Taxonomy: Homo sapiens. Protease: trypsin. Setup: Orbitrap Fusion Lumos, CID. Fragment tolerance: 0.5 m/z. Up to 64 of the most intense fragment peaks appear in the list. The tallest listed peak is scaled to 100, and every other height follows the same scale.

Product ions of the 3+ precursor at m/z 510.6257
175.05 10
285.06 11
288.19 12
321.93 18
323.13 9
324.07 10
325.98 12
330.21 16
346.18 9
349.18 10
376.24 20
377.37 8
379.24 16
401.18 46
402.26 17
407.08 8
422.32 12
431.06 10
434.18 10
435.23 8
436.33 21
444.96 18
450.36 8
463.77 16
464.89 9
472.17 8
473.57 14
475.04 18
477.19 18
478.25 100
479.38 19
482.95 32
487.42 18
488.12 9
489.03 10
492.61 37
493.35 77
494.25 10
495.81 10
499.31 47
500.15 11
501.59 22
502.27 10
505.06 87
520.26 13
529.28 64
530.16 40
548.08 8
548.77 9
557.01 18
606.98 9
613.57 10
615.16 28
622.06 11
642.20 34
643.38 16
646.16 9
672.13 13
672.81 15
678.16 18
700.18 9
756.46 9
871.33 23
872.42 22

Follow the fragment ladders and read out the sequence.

The 3+ precursor at m/z 510.6257 corresponds to a neutral mass of 1528.855 Da.

y ladder as read from the C-terminus, with water plus a proton (19.018) as the base:
y1 175.05: +156.03 = R
y2 288.19: +113.14 = L/I
y3 401.18: +112.99 = L/I
y4 529.28: +128.10 = Q
y5 642.20: +112.92 = L/I
y6 756.46: +114.26 = N
y7 871.33: +114.87 = D
MH+ minus the last y ion: 658.53 = an unread stretch

Reading, N- to C-terminus: {658.53}DNLQLLR (unresolved stretches are given as masses). I and L are not distinguished.

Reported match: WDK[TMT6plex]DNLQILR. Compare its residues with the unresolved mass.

658.53: WDK[TMT6plex], 658.364 by calculation
Whole peptide: calculated 1528.856 Da, measured 1528.855.

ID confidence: 99%
Ion assignments:
y1 175.05
y2 288.19
y5^2 321.93
b3^2 330.21
y3 401.18
y3 isotope 402.26
b5^2 444.96
y4 529.28
b8^2 622.06
y5 642.20
y5 isotope 643.38
y6 756.46
y7 871.33